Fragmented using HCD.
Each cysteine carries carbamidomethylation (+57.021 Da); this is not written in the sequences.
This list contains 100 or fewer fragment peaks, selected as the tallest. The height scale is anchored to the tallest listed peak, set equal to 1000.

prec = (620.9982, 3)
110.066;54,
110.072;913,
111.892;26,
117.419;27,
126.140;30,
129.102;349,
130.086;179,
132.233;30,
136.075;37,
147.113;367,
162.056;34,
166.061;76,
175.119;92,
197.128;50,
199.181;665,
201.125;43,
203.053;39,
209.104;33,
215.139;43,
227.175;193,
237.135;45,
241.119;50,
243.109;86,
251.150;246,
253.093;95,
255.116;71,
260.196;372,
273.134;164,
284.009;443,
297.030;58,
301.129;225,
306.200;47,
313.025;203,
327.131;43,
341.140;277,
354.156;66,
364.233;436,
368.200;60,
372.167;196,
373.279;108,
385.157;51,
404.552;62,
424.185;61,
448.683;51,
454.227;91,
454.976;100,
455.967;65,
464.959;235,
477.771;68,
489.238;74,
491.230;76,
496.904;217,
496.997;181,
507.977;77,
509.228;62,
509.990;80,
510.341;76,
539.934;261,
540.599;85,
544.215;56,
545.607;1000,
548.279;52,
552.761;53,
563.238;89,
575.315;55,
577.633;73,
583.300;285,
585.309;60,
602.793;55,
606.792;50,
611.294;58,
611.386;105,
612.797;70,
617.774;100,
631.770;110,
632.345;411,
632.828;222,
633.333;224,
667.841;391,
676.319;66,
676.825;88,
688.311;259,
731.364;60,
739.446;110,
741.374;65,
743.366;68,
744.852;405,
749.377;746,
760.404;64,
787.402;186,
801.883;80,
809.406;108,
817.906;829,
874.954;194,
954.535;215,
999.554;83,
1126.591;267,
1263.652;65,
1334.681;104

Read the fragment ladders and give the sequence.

Precursor record: m/z 620.9982 | charge 3+ | neutral mass 1859.973 Da.

Reading from the C-terminal end, the y series starts at water plus a proton (19.018):
y1 147.113: +128.095 = K
y2 260.196: +113.083 = L/I
y3 373.279: +113.083 = L/I
y4 510.341: +137.062 = H
y5 611.386: +101.045 = T
y6 739.446: +128.060 = Q
y8 954.535: +215.089 = maybe N + T, or Q + S; order not shown
y10 1126.591: +172.056 = maybe D + G; order not shown
y11 1263.652: +137.061 = H
y12 1334.681: +71.029 = A
The last y ion falls 526.30 short of MH+, which corresponds to a gap of unknown composition

Reading the b ions from the N-terminus, with a proton (1.007) as the start:
b2 227.175: +226.168 = tentatively L/I + L/I
b3 364.233: +137.058 = H

From b 364.233, y 1334.681 and the neutral mass: 163.07 = Y

What the steps support is <226.168>HYAH<172.056><215.089>QTHLLK; they leave the rest open. Mass does not tell L from I, so L stands for either.

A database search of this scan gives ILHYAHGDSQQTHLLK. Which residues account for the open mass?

Gap 226.168 -> IL (226.168)
Gap 172.056 -> GD (172.048)
Gap 215.089 -> SQ (215.091)
The whole peptide comes to 1859.964 Da, against 1859.973 measured.

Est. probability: 99%
Labelled peaks: 110.07 = H immonium; 129.10 = y1-H2O+; 130.09 = y1-NH3+; 136.08 = Y immonium; 147.11 = y1+; 199.18 = a2+; 209.10 = AH internal; 227.18 = b2+; 251.15 = LH internal; 260.20 = y2+; 273.13 = HY-CO internal; 301.13 = HY internal; 306.20 = y5++; 364.23 = b3+; 368.20 = b6++; 372.17 = HYA internal; 373.28 = y3+; 454.23 = b8++; 477.77 = y8++; 509.23 = HYAH internal; 510.34 = y4+; 545.61 = y14+++; 552.76 = b10-H2O++; 583.30 = y15+++; 611.39 = y5+; 667.84 = y12++; 676.32 = b12++; 676.83 = b12++ isotope; 739.45 = y6+; 744.85 = b13++; 749.38 = y13++; 817.91 = y14++; 954.54 = y8+; 1126.59 = y10+; 1263.65 = y11+; 1334.68 = y12+